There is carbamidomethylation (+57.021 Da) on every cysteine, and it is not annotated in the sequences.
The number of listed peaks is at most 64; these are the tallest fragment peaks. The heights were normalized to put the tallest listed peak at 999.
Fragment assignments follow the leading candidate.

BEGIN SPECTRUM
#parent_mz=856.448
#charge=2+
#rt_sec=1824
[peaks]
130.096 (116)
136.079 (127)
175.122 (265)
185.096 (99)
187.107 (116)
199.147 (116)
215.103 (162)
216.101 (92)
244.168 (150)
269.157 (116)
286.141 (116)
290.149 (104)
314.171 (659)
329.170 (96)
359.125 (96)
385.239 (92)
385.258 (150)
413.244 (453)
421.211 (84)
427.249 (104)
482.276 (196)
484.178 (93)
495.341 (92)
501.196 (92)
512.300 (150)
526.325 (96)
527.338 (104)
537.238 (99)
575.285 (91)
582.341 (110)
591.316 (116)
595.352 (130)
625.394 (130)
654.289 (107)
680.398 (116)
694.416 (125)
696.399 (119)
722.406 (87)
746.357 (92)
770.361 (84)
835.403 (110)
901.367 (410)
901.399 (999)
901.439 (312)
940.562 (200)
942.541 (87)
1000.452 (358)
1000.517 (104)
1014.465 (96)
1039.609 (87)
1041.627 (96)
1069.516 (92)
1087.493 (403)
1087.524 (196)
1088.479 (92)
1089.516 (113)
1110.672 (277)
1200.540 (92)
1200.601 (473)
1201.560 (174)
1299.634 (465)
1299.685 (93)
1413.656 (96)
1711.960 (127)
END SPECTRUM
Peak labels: 175.122 (y1), 290.149 (y2), 901.399 (y7), 1087.493 (y9), 1200.601 (y10), 1299.634 (y11), 199.147 (b2), 314.171 (b3), 413.244 (b4), 512.300 (b5), 625.394 (b6), 537.238 (y4-NH3), 1069.516 (y9-H2O), 694.416 (b7-H2O), 187.107 (internal-SV), 215.103 (internal-VD)
Ranking: {"VVDVVLSVPSYYTDR": "near certain, 99%"}
Modifications: none; Formula: C78H122N18O25; Calculated mass: 1710.8829 Da; Intensity explained: 43%; Measured neutral mass: 1710.881 Da; Order not fixed by the main ion series: S7-V8, P9-T13

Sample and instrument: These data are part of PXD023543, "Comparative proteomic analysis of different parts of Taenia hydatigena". This one is from Taenia hydatigena. The proteins underwent trypsin digestion. Tandem mass spectra were obtained on TripleTOF 5600.